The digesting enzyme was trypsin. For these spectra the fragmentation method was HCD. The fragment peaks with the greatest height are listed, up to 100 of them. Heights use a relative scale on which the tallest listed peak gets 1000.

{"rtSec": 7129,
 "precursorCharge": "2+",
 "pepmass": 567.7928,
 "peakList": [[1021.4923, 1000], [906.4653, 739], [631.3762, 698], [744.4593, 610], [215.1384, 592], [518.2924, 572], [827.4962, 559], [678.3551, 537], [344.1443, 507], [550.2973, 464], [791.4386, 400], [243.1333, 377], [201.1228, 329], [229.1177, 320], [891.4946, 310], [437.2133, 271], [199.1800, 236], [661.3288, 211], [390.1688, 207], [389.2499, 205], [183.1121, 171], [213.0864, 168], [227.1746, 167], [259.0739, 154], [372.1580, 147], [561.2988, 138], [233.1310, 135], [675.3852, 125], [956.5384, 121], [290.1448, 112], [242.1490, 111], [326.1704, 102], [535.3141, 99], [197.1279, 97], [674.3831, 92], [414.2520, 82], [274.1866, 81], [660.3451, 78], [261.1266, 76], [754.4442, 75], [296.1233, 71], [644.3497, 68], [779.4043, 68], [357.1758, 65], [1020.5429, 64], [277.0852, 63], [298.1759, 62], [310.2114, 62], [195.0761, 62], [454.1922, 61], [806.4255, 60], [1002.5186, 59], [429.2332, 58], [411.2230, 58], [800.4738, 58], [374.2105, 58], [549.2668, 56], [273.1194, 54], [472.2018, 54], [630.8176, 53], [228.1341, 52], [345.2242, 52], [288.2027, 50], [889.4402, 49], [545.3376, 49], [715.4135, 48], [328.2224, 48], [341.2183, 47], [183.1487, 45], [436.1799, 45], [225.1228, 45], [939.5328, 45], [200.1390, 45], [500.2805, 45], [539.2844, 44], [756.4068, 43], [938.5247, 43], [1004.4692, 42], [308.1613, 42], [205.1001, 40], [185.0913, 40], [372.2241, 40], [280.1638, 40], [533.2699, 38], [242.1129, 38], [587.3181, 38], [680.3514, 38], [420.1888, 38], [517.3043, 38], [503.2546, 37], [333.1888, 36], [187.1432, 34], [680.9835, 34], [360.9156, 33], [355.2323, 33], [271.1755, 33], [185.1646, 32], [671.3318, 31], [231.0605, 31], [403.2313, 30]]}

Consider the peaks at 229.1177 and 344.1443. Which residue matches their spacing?
The spacing comes out at 115.0266. That corresponds to aspartate (D), residue mass 115.0269.

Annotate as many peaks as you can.
- a2, 201.1228
- b2, 229.1177
- y2-NH3, 273.1194
- y2, 290.1448
- b3, 344.1443
- int(LQL), 355.2323
- int(DLQ), 357.1758
- y3-NH3, 420.1888
- y3, 437.2133
- int(DDLQ), 472.2018
- y4-NH3, 533.2699
- y4, 550.2973
- y5-H2O, 660.3451
- y5-NH3, 661.3288
- y5, 678.3551
- y6, 791.4386
- y7-NH3, 889.4402
- y7, 906.4653
- y8-NH3, 1004.4692
- y8, 1021.4923

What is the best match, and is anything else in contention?
IDDLQLFDR - confident
Likely also present: LEM(ox)LLETLR (2+, m/z 567.32): b2 243.1333, y2 288.2027, y3 389.2499, b3 390.1688, b4 503.2546, y4 518.2924, y5 631.3762, y6 744.4593, y7 891.4946, y8 1020.5429